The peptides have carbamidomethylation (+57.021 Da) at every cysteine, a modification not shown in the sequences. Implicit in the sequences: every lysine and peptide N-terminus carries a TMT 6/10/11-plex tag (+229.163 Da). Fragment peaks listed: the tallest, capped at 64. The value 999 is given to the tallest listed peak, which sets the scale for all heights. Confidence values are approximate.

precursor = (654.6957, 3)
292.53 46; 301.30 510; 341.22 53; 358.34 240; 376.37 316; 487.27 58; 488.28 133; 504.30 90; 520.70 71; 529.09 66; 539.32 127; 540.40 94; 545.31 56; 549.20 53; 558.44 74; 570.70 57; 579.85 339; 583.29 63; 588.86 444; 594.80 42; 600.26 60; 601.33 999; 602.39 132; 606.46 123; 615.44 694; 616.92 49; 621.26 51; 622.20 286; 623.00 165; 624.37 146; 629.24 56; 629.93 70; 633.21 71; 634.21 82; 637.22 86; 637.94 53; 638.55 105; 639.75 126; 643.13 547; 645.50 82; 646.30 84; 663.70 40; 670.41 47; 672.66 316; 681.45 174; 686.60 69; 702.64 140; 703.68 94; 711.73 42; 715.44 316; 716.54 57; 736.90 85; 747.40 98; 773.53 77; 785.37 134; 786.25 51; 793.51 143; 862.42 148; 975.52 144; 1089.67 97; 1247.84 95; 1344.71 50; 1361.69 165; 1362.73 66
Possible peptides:
1. EFQLDLNSANPQK (prob. 99%)
Elemental formula: C81[13C]8H142N20[15N]2O27
Error: +1.5 ppm
Intensity explained: 64%
Protein's organism: Paratrimastix pyriformis
Observed mass: 1961.065 Da
Identified fragments: y3 601.33; b9-H2O++ 615.44; y3++ 301.30; b8++ 588.86; b8-H2O++ 579.85; y4 715.44; y1 376.37; b10-H2O++ 672.66; y4++ or y1-H2O 358.34; b10++ 681.45; b10 1361.69; b5 862.42; b9++ 624.37; b6 975.52; y12-H2O++ 793.51; b12-H2O++ or b12-NH3++ 785.37; b2-H2O or b6++ 488.28; y3 13C 602.39; b4 747.40; b7 1089.67; y2 504.30; b3 634.21; b10 13C 1362.73; y3-H2O 583.29; y2-NH3 487.27; y4 13C 716.54; b7++ 545.31; b10-NH3 1344.71

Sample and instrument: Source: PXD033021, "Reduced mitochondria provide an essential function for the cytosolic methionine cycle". The sample comes from Paratrimastix pyriformis. Sample details: material: cells; tmt channels: differential centrifugation subcellular fractions (LOPIT). Proteins were subjected to digestion with trypsin. MS instrument: Orbitrap Fusion | fragmentation: CID. MS2 resolution: low (0.5 m/z tolerance).